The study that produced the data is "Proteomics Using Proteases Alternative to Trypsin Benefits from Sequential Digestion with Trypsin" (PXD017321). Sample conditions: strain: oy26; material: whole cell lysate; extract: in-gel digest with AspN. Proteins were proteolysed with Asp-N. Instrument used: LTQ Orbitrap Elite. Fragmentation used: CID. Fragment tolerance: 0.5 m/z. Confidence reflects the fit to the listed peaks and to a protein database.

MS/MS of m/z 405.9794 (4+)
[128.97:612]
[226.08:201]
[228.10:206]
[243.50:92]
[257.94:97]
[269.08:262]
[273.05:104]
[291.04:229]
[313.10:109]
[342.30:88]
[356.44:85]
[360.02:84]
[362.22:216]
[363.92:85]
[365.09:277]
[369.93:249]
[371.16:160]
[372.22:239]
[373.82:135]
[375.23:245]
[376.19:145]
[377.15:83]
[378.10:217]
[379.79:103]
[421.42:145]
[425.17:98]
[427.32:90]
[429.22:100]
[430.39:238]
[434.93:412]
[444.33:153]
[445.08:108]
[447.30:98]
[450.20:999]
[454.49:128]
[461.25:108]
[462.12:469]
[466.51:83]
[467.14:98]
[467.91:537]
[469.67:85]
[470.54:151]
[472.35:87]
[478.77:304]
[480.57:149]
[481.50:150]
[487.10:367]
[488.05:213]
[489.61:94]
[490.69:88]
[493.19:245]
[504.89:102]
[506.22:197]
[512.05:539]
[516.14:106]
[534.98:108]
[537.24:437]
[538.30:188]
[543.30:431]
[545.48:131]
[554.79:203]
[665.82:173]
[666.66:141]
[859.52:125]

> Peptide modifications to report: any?
No, none to report.

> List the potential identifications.
SGKKIEESPKFVKSG (prob. 0.99)

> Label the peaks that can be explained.
291.04: y3, 537.24: y5, 425.17: y8++, 512.05: y14+++, 257.94: b5++, 859.52: b8, 430.39: b8++, 478.77: b9++, 543.30: b10++, 487.10: b13+++, 372.22: y4-H2O, 665.82: b12++ or y12-H2O++, 538.30: y5 iso1

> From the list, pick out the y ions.
y3, y5, y8 and y14.

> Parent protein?
Elongation factor 1-alpha-A (tef101, P0CT53), residues 381 to 395; the same sequence is also encoded elsewhere (other genes: 1).